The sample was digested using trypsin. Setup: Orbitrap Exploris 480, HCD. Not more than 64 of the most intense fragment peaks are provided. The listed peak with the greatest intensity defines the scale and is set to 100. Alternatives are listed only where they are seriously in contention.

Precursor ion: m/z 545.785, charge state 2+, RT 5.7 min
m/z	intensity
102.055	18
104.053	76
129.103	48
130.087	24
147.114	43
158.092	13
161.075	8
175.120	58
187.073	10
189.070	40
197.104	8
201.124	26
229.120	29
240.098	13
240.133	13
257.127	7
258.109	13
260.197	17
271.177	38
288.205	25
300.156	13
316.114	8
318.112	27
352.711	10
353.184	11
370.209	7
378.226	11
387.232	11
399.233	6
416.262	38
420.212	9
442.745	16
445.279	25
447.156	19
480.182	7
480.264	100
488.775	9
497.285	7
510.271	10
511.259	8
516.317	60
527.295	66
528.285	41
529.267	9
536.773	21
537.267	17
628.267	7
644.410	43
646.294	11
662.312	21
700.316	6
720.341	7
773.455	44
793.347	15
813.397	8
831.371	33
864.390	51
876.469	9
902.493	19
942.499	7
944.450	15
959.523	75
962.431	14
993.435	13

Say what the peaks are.
y1 +K at 147.114, y2 +I at 260.197, y4 +GQ at 445.279, y5 +A at 516.317, y6 +K at 644.410, y7 +E at 773.455, y7^2 at 387.232, y8 +E at 902.493, y9 +G at 959.523, y9^2 at 480.264, b2 +MG at 189.070, b3 +E at 318.112, b4 +E at 447.156, b6 +KA at 646.294, b8 +GQ at 831.371, b9 +I at 944.450, y1-18 at 129.103, y1-17 at 130.087, y7-18^2 at 378.226, y8-18^2 at 442.745, y9-17 at 942.499, a2 at 161.075, prec-18^2 at 536.773, prec-17^2 at 537.267, GE internal at 187.073, AGQ internal at 257.127, GEE internal at 316.114, AGQI internal at 370.209, imm(E) at 102.055, imm(M) at 104.053

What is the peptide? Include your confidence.
MGEEKAGQIK
Probability correct: 0.99
Probably co-isolated: VEAMNQSGEK [z=2] - b2 at 229.120, b3 at 300.156, y4 at 420.212, y6 at 662.312, y8 at 864.390, y9 at 993.435